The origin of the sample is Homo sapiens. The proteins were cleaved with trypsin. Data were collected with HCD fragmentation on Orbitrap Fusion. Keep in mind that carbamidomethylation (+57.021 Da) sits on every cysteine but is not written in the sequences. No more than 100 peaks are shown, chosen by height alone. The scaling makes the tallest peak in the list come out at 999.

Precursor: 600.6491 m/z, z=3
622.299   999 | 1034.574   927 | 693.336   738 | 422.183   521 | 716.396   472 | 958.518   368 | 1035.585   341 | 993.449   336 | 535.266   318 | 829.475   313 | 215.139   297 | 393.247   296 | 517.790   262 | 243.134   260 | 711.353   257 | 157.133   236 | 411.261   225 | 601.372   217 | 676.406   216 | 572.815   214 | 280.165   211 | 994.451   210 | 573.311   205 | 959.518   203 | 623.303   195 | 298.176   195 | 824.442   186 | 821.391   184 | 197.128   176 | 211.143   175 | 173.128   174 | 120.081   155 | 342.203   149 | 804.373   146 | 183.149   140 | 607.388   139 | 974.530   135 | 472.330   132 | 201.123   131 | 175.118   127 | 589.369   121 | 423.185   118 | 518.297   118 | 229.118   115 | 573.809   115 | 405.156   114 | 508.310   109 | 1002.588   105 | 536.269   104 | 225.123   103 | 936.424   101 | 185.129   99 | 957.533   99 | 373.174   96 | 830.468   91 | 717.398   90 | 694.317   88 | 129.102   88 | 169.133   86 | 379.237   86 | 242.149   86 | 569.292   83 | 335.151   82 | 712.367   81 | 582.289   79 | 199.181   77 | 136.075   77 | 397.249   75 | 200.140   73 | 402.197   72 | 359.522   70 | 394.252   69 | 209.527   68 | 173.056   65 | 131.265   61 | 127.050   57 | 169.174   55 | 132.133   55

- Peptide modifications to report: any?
  No, none.

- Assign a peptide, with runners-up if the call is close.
  #1 PLSLPVSLGDQASISCR 99%

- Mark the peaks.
  169.133: PV-CO internal, 173.056: GD internal, 173.128: LS-CO internal, 175.118: y1, 183.149: a2, 197.128: PV internal, 201.123: LS internal, 211.143: b2, 280.165: b3-H2O, 298.176: b3, 335.151: y2, 373.174: SLGD internal, 393.247: b4-H2O, 394.252: b4-H2O isotope, 402.197: y7-H2O++, 405.156: y3-NH3, 411.261: b4, 422.183: y3, 423.185: y3 isotope, 508.310: b5, 535.266: y4, 536.269: y4 isotope, 569.292: PVSLGD internal, 589.369: b6-H2O, 607.388: b6, 622.299: y5, 623.303: y5 isotope, 676.406: b7-H2O, 693.336: y6, 804.373: y7-NH3, 821.391: y7, 936.424: y8, 993.449: y9, 994.451: y9 isotope

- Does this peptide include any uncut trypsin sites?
  Zero missed sites.